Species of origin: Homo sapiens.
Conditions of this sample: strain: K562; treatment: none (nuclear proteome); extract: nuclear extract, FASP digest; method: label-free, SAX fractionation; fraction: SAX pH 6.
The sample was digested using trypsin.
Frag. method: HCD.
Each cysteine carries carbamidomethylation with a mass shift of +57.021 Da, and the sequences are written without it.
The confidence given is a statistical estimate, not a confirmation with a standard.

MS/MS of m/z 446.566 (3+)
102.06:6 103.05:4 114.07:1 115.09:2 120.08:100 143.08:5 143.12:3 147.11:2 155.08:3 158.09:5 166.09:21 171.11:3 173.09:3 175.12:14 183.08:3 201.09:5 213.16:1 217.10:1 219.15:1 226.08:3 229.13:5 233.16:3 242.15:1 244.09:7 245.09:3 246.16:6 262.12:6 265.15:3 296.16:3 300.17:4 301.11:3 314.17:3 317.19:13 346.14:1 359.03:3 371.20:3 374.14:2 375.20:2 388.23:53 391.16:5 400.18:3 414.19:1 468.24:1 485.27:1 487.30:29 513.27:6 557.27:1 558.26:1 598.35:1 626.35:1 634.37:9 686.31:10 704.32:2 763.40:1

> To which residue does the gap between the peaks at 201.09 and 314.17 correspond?
Subtraction gives 113.08, which matches the residue mass of leucine or isoleucine (L/I) (113.08).

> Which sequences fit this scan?
1. EALFNEFVAAAR - 99%

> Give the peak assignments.
120.08 is imm F; 388.23 is y4; 487.30 is y5; 175.12 is y1; 317.19 is y3; 686.31 is b6-H2O; 634.37 is y6; 244.09 is internal-NE; 262.12 is internal-FN; 102.06 is a1; 246.16 is y2; 391.16 is internal-FNE; 229.13 is y2-NH3; 143.08 is internal-AA; 201.09 is b2; 158.09 is y1-NH3; 300.17 is y3-NH3; 173.09 is a2; 226.08 is internal-NE-H2O; 296.16 is b3-H2O; 171.11 is internal-VA; 371.20 is y4-NH3; 314.17 is b3; 183.08 is b2-H2O; 143.12 is internal-VA-CO; 115.09 is internal-AA-CO; 704.32 is b6; 375.20 is internal-LFN; 763.40 is y7; 557.27 is b5-H2O; 242.15 is internal-VAA